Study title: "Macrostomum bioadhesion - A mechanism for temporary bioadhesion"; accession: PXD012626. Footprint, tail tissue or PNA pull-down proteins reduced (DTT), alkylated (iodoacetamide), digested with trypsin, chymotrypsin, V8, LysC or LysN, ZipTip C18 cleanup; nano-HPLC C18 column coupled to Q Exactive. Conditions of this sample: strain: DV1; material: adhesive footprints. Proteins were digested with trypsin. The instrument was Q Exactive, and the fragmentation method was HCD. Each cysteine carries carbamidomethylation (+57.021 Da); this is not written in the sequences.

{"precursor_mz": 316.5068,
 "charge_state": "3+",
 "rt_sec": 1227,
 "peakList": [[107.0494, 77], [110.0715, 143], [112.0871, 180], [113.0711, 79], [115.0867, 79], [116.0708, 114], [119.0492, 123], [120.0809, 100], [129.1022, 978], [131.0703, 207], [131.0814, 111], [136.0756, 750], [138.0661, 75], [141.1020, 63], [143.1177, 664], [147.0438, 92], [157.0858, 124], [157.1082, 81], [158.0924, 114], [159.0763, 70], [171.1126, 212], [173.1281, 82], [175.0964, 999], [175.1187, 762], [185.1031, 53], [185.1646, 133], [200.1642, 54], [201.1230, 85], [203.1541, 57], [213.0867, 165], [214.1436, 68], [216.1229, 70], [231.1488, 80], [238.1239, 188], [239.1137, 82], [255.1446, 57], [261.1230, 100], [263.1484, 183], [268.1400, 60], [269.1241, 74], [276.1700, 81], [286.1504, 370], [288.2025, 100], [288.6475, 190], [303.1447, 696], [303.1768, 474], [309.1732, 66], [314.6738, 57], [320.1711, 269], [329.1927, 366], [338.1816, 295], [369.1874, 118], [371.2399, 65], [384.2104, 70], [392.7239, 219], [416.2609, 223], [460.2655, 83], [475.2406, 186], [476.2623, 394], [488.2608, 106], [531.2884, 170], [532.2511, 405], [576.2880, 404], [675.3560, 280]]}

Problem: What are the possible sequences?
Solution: {"YRPDLQR": "99%"}

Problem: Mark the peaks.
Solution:
- imm(R-NH3), 112.0871
- imm(Y), 136.0756
- y1-H2O, 157.1082
- y1-NH3, 158.0924
- y1, 175.1187
- y2-NH3, 286.1504
- b2-NH3, 303.1447
- y2, 303.1768
- y5++, 314.6738
- b2, 320.1711
- internal RPD, 369.1874
- y6-NH3++, 384.2104
- y6++, 392.7239
- y3, 416.2609
- y4, 531.2884
- b4, 532.2511

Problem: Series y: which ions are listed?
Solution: y1, y2, y3, y4, y5 and y6.